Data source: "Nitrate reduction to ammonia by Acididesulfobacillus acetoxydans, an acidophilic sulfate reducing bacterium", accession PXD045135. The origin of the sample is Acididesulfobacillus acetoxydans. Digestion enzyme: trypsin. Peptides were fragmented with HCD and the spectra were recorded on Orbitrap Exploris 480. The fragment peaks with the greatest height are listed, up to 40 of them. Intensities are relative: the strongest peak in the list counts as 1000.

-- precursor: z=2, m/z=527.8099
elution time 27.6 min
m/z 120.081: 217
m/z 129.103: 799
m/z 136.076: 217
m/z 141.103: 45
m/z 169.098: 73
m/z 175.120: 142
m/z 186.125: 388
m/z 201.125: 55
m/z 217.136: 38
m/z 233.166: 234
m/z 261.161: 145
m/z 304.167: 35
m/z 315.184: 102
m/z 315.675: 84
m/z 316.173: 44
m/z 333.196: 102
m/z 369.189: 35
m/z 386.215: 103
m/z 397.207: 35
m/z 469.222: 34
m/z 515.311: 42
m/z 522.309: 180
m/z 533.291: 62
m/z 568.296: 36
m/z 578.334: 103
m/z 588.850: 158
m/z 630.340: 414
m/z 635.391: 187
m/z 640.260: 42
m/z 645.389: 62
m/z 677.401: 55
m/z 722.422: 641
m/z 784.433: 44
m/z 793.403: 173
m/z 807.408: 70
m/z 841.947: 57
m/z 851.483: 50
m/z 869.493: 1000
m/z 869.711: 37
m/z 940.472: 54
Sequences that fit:
* GKFSLSFLR (prob. 99%)
Modifications: none; Chemical formula: C50H79N13O12; Intensity explained: 49%; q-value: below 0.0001; Precursor neutral mass: 1053.605 Da; Residues whose order the peaks leave open: G1-K2, S6-L8
Ion assignments: 869.493 is y7, 722.422 is y6, 186.125 is b2, 120.081 is immonium F, 635.391 is y5, 522.309 is y4, 175.120 is y1, 315.184 is b3-H2O, 333.196 is b3, 169.098 is b2-NH3, 201.125 is int SL, 851.483 is y7-H2O
Probably mixed in: IFYPFPNR (2+), giving 261.161 is b2, 386.215 is y3, 630.340 is y5, 793.403 is y6, 940.472 is y7